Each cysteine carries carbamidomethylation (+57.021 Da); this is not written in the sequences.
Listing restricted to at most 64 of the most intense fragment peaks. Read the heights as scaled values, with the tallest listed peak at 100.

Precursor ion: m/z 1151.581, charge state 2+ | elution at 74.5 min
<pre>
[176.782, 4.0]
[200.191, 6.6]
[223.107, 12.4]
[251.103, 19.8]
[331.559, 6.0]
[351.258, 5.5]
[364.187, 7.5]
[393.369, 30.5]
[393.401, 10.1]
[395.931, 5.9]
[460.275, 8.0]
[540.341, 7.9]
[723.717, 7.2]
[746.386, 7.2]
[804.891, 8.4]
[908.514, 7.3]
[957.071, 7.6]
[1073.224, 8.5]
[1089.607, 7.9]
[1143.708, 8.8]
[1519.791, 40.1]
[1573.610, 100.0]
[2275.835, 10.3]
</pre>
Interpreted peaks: a2 = 223.11 | b2 = 251.10 | b3 = 364.19 | y4 = 460.28 | y8 = 908.51 | y14 = 1519.79
Best match: SYISGFQPTQADVSTFIALEK
Est. probability: 0.90
Alternatives: none in contention
Molecular formula: C105H160N24O34 | Cleavages seen: 5 of 20 | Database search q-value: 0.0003 | Protein match: Elongation factor 1-beta, putative (A0A3Q0KDY8) | Organism: Schistosoma mansoni | Measured neutral mass: 2301.147 Da

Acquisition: Biological source: Schistosoma mansoni. Conditions of this sample: material: esophageal fragment of adult worm; time: adult, 45 days after mouse infection. Digestion enzyme: trypsin. Instrument: Q Exactive HF.